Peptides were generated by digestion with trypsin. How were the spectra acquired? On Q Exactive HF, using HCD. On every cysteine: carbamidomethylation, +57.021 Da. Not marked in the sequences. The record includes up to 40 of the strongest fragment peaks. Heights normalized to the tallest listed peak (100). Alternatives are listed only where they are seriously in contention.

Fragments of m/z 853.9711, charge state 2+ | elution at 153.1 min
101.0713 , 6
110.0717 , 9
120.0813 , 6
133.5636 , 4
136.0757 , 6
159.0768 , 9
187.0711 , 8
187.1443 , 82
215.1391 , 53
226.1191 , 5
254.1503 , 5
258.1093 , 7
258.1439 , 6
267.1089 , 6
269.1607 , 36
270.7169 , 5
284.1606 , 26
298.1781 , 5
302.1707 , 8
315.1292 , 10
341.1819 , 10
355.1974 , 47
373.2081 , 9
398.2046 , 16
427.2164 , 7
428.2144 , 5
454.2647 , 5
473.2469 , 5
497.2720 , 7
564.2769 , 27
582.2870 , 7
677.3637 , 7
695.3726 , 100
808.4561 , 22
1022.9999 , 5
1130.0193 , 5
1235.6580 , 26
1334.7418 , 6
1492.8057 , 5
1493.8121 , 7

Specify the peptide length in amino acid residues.
Number of residues: 16.

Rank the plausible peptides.
TISAVGEQLLPTVEHL
Chance of being right: 99%
Other possibilities: none

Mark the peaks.
101.0713 [imm Q]; 110.0717 [imm H]; 159.0768 [internal SA]; 187.0711 [internal GE]; 187.1443 [a2]; 215.1391 [b2]; 258.1093 [internal EQ]; 258.1439 [internal SAV]; 267.1089 [internal EH]; 269.1607 [y2]; 284.1606 [b3-H2O]; 298.1781 [internal PTV]; 302.1707 [b3]; 315.1292 [internal GEQ]; 355.1974 [b4-H2O]; 373.2081 [b4]; 398.2046 [y3]; 427.2164 [internal PTVE]; 428.2144 [internal GEQL]; 454.2647 [b5-H2O]; 497.2720 [y4]; 564.2769 [internal PTVEH]; 677.3637 [y6-H2O]; 695.3726 [y6]; 808.4561 [y7]; 1235.6580 [y11]; 1334.7418 [y12]; 1492.8057 [y14]; 1493.8121 [y14 M+1]

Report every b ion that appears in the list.
b2, b3 and b4.

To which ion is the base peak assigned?
Assignment for m/z 695.3726: y6, i.e. the last 6 residues (PTVEHL), charge 1+.

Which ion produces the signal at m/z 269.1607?
For m/z 269.1607, the assignment is y2: the last 2 residues (HL), charge 1+.

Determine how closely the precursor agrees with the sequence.
The error is +1.5 ppm relative to the theoretical m/z of 853.9698.